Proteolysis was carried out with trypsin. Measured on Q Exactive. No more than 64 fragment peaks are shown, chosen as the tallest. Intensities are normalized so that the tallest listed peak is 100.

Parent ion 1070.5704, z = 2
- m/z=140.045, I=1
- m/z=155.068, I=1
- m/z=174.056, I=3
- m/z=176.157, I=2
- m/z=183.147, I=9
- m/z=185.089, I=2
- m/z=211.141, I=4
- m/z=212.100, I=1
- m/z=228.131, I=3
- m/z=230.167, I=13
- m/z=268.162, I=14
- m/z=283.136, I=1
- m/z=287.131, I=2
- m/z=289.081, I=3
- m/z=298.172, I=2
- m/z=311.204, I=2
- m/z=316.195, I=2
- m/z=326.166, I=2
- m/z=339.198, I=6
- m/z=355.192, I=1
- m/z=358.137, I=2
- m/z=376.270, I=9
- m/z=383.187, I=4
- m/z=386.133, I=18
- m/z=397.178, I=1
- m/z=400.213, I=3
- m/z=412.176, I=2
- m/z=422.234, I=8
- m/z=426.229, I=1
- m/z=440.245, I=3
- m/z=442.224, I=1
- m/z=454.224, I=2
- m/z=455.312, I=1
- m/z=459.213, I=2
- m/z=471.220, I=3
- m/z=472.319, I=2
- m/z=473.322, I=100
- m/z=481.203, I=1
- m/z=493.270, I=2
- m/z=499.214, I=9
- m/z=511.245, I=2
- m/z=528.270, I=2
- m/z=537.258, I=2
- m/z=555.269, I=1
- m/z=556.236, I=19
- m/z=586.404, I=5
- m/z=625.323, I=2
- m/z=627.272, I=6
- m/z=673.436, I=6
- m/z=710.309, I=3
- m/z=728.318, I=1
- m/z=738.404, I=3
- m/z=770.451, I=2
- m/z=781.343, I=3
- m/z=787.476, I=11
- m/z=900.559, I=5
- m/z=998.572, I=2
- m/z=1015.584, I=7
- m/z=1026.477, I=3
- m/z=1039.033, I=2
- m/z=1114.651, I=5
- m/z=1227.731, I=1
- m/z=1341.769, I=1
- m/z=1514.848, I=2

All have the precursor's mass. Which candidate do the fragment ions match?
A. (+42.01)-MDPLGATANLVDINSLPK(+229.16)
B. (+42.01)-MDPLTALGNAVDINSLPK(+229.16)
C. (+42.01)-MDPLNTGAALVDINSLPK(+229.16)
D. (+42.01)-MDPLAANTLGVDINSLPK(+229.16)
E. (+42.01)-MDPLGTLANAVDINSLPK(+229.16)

Answer: A

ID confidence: 90%
Fragment matches: y2 = 473.322; b5 = 556.236; b3 = 386.133; internal PLG = 268.162; tag ion = 230.167; y5 = 787.476; internal PL-CO = 183.147; y1 = 376.270; b4 = 499.214; y7 = 1015.584; internal PLGA = 339.198; b6 = 627.272; y4 = 673.436; y3 = 586.404; y6 = 900.559; y8 = 1114.651; internal PL = 211.141; internal DPLG = 383.187; b7-H2O = 710.309; b8-H2O = 781.343; b10 = 1026.477; internal PLGAT = 440.245; internal NL = 228.131; internal TANL = 400.213; a4 = 471.220; b1 = 174.056; b2 = 289.081; internal TAN = 287.131; internal SLP = 298.172; internal DPL = 326.166; a3 = 358.137; y5-NH3 = 770.451; y10 = 1341.769; internal NLVD = 442.224; b7 = 728.318; y9 = 1227.731; b4-H2O = 481.203; y2-H2O = 455.312